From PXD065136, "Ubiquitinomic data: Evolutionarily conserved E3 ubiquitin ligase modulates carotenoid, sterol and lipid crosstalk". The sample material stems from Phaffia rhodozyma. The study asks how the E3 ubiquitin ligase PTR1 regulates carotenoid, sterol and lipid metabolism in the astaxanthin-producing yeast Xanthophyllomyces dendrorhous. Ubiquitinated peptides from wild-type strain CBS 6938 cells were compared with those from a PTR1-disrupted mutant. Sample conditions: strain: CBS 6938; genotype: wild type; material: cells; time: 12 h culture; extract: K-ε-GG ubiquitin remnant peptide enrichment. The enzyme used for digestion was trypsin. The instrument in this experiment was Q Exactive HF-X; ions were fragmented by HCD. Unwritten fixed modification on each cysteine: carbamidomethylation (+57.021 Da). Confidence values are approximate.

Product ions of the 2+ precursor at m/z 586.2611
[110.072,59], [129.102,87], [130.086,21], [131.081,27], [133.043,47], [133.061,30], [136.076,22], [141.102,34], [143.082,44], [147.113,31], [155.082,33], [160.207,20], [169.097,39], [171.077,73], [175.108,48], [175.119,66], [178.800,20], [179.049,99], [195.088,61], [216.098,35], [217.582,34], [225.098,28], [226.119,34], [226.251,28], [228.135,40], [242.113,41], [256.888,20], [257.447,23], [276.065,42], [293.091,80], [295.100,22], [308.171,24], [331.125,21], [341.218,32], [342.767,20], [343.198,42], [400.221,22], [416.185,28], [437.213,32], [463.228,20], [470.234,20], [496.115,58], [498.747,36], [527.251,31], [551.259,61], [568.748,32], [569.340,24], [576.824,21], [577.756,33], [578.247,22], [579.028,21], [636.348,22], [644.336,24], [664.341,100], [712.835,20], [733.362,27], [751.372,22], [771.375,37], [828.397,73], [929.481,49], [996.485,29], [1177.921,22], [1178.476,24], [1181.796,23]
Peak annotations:
179.049: y1 +C
293.091: y2 +N
195.088: b2 +GH
308.171: b3 +L
437.213: b4 +E
551.259: b5 +N
664.341: b6 +I
751.372: b7 +S
276.065: y2-NH3
733.362: b7-H2O
636.348: a6
110.072: H immonium
133.043: C(cam) immonium
Candidates:
- GHLENISQNC (confidence 0.99)
Molecular formula: C46H74N16O18S | Theoretical neutral mass: 1170.5088 Da | Mass error: -1.0 ppm | Matched intensity: 29% | Taxon: Phaffia rhodozyma | Precursor neutral mass: 1170.508 Da | Termini: one end was not made by the enzyme